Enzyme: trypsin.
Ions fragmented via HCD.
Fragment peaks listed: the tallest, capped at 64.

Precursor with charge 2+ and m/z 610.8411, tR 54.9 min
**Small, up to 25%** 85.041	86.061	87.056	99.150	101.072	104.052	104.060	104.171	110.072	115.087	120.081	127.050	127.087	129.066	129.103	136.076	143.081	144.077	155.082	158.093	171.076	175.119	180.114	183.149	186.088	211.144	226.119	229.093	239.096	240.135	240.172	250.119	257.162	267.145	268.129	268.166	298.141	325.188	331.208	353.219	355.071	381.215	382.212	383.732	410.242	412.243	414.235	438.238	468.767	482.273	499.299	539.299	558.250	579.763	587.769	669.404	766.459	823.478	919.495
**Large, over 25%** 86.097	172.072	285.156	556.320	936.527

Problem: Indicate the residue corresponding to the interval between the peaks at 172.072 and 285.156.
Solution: Subtraction gives 113.084, which matches the residue mass of leucine or isoleucine (L/I) (113.084).

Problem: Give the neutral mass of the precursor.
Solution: The expression (m/z − 1.00728) × 2 evaluates to 1219.668 Da.

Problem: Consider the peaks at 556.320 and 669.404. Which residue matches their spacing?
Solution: The gap is 113.084, which matches leucine or isoleucine (L/I), residue mass 113.084.

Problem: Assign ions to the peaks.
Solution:
175.119	y1
331.208	y3
499.299	y5
556.320	y6
669.404	y7
766.459	y8
383.732	y8^2+
823.478	y9
412.243	y9^2+
936.527	y10
468.767	y10^2+
172.072	b2
285.156	b3
158.093	y1-NH3
482.273	y5-NH3
539.299	y6-NH3
919.495	y10-NH3
267.145	b3-H2O
268.129	b3-NH3
87.056	a1
144.077	a2
257.162	a3
101.072	int(AG-CO)
127.087	int(GP-CO)
129.066	int(AG)
143.081	int(P[+15.9949]G-CO)
155.082	int(GP)
171.076	int(P[+15.9949]G)
183.149	int(PI-CO)
211.144	int(PI)
226.119	int(GPA)
268.166	int(GPI)
325.188	int(GPIG)
381.215	int(LP[+15.9949]GP)
438.238	int(P[+15.9949]GPIG)
86.097	Imm-L/I

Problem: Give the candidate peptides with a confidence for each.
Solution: NGLP[+15.9949]GPIGPAGVR
Estimated confidence: good, 90%